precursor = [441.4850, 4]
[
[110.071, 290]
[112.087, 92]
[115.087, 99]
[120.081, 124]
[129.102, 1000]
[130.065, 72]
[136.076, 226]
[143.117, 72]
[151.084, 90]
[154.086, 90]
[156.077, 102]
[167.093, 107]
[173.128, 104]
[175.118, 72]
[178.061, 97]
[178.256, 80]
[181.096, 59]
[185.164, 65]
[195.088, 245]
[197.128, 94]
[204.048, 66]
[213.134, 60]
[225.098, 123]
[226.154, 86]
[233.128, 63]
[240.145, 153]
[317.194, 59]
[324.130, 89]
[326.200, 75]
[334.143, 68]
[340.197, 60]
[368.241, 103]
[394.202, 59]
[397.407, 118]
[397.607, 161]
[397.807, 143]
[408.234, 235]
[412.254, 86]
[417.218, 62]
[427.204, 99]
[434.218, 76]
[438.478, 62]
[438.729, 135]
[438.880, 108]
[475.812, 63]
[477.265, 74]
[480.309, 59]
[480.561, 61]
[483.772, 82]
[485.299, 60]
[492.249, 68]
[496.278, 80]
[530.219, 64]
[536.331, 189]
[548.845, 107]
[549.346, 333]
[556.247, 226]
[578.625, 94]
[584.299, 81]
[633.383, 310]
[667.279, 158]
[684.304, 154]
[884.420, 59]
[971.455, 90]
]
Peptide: GHEKKVISSLQEDRH
Certainty: 0.99
Also possible: none close
PTMs: none | Calculated monoisotopic mass: 1761.9122 Da | Precursor mass error: -0.7 ppm | Intensity explained: 25% | Bonds covered: 10 of 14 | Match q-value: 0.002 | Precursor neutral mass: 1761.911 Da | Residues the ladder does not order: G1-H2, K4-V6, D13-R14
Ions assigned:
[
[110.071, 290] imm H
[112.087, 92] imm R-NH3
[115.087, 99] ?
[120.081, 124] ?
[129.102, 1000] ?
[130.065, 72] ?
[136.076, 226] ?
[143.117, 72] ?
[151.084, 90] ?
[154.086, 90] ?
[156.077, 102] y1
[167.093, 107] a2
[173.128, 104] ?
[175.118, 72] ?
[178.061, 97] ?
[178.256, 80] ?
[181.096, 59] ?
[185.164, 65] ?
[195.088, 245] b2
[197.128, 94] ?
[204.048, 66] ?
[213.134, 60] ?
[225.098, 123] ?
[226.154, 86] ?
[233.128, 63] ?
[240.145, 153] ?
[317.194, 59] ?
[324.130, 89] b3
[326.200, 75] ?
[334.143, 68] y5-NH3 2+
[340.197, 60] b6 2+
[368.241, 103] ?
[394.202, 59] ?
[397.407, 118] ?
[397.607, 161] ?
[397.807, 143] ?
[408.234, 235] ?
[412.254, 86] ?
[417.218, 62] ?
[427.204, 99] y3
[434.218, 76] b4-H2O
[438.478, 62] ?
[438.729, 135] ?
[438.880, 108] ?
[475.812, 63] ?
[477.265, 74] ?
[480.309, 59] ?
[480.561, 61] ?
[483.772, 82] b9 2+
[485.299, 60] ?
[492.249, 68] ?
[496.278, 80] ?
[530.219, 64] ?
[536.331, 189] ?
[548.845, 107] ?
[549.346, 333] ?
[556.247, 226] y4
[578.625, 94] ?
[584.299, 81] ?
[633.383, 310] ?
[667.279, 158] y5-NH3
[684.304, 154] y5
[884.420, 59] y7
[971.455, 90] y8
]

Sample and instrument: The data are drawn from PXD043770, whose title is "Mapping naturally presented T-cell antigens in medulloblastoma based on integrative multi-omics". The sample under study is from Homo sapiens. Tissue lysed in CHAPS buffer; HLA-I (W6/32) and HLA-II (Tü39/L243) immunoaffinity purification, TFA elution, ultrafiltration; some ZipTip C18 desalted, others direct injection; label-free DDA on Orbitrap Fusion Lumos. Conditions of this sample: material: brain tumor tissue; clinical group: medulloblastoma; extract: HLA class II immunoprecipitation (Tü39 and L243). The analysis was done without digesting the sample with a protease. The fragmentation method was HCD, and the measurements were made on Orbitrap Fusion Lumos.